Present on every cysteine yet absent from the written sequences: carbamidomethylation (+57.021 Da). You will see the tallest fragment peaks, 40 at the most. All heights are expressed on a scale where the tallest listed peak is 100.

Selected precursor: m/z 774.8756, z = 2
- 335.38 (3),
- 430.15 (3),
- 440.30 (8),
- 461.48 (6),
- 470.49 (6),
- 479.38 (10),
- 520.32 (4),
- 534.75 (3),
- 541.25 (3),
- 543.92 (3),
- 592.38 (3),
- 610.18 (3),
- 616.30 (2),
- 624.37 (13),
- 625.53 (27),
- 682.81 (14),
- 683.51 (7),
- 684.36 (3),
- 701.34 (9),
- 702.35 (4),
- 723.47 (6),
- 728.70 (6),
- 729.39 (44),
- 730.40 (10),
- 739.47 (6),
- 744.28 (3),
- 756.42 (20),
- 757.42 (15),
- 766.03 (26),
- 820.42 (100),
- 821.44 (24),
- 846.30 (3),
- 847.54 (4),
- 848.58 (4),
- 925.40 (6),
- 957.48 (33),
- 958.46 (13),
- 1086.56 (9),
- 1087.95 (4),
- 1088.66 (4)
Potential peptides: {"ALDYQ[+0.9840]HPVYTAGGR": "99%"}
Precursor mass error: -0.1 ppm | Share of listed intensity explained: 78% | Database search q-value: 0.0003 | Neutral mass: 1547.737 Da
Matched peaks:
461.48 → y5
479.38 → y9 2+
543.92 → y10 2+
592.38 → b5
624.37 → y6
625.53 → y11 2+
682.81 → y12 2+
701.34 → a6
723.47 → y7
729.39 → b6
730.40 → b6 M+1
739.47 → y13 2+
766.03 → precursor-H2O 2+
820.42 → y8
821.44 → y8 M+1
925.40 → b8
957.48 → y9
958.46 → y9 M+1
1086.56 → y10
1088.66 → b9

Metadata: Species: Verticillium longisporum. The study compares the secreted proteins (exoproteome) of the vascular plant pathogen Verticillium longisporum grown in different media, including non-plant media, pectin-rich simulated xylem medium and xylem sap extracted from Brassica napus. Pre-grown mycelium was shifted into each medium for four days, and supernatant proteins were analysed by gel-based label-free LC-MS/MS. Sample conditions: strain: Vl43; material: culture supernatant (exoproteome); medium: simulated xylem medium; time: 4 days in test medium after 4 days pre-culture. Proteins were proteolysed with trypsin. Instrument = LTQ Orbitrap Velos; fragmentation = CID. Fragment tolerance: 0.5 m/z.